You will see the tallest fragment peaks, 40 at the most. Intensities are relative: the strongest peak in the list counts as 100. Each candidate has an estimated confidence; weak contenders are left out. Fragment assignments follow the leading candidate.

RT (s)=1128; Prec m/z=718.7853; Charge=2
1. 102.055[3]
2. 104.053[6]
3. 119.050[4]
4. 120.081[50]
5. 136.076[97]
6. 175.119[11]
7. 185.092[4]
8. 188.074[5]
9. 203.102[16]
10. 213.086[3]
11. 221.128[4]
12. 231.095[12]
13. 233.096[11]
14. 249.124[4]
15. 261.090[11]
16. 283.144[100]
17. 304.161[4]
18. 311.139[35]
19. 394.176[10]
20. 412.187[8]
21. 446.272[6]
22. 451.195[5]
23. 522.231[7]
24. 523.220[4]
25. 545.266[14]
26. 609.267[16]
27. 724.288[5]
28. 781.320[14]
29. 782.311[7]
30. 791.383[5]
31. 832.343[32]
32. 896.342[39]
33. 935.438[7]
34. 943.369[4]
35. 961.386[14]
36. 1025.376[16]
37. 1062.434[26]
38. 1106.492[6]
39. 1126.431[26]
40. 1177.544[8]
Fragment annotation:
y1	175.119
y2	304.161
y3	451.195
y4	522.231
y5	609.267
y6	724.288
y7	781.320
y8	896.342
y9	1025.376
y10	1126.431
b2	311.139
b3	412.187
y5-CH4SO	545.266
y8-CH4SO	832.343
y9-CH4SO	961.386
y10-CH4SO	1062.434
b3-H2O	394.176
b4-H2O	523.220
a2	283.144
internal-FT-CO	221.128
internal-FT	249.124
imm(E)	102.055
imm(M)	104.053
imm(F)	120.081
imm(Y)	136.076
Call: YFTEN(deam)GDSAM(ox)ER
Conf.: confident, 98%
Modifications: deamidation on N5 and oxidation on M10
Bonds covered: 10 of 11
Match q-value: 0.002

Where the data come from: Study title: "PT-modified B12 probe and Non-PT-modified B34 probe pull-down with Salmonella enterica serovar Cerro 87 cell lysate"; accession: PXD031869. The sample was obtained from Salmonella enterica subsp. enterica serovar Cerro. Experimental condition: strain: Cerro 87; material: cell lysate pull-down; medium: LB; treatment: PT-modified DNA probe B12 pull-down. Proteins were proteolysed with trypsin. MS used: Q Exactive.